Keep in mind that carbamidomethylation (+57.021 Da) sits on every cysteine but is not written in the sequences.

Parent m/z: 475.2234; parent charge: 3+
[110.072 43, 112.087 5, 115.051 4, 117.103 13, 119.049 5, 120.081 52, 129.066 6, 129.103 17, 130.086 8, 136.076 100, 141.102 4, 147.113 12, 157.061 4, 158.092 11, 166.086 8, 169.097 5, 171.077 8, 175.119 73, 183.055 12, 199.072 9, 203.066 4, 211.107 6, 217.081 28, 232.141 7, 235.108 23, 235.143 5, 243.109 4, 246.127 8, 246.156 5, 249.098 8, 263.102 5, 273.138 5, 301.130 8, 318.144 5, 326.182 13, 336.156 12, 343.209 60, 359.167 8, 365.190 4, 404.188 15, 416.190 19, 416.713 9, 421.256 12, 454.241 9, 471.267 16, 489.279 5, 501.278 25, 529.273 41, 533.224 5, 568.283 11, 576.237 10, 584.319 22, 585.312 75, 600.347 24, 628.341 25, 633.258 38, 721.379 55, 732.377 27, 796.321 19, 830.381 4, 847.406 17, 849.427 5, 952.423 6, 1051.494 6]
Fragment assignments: {"y1 +R": 175.119, "y3 +ND": 404.188, "y5 +GD": 576.237, "y6 +G": 633.258, "y7 +Y": 796.321, "b3 +RSD": 359.167, "b4 +G": 416.190, "b5 +I": 529.273, "b6 +V": 628.341, "y1-NH3": 158.092, "a5": 501.278, "a6": 600.347, "imm R-NH3": 112.087, "imm Y": 136.076}
Proposed peptides:
1. RSDGIVYGGDNDR | 0.99
Mods: none; Molecular formula: C57H90N20O23; Error: -0.3 ppm; Explained intensity: 37%

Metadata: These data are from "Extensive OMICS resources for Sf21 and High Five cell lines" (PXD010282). Species in the dataset: Spodoptera frugiperda and Trichoplusia ni. Sample details: strain: Sf21; material: cells; extract: tryptic peptides, high pH reversed-phase prefractionated; method: MaxQuant Andromeda peak list, HCD FTMS. Digestion: trypsin. Fragments with a clear isotope pattern were recalculated as singly charged ions.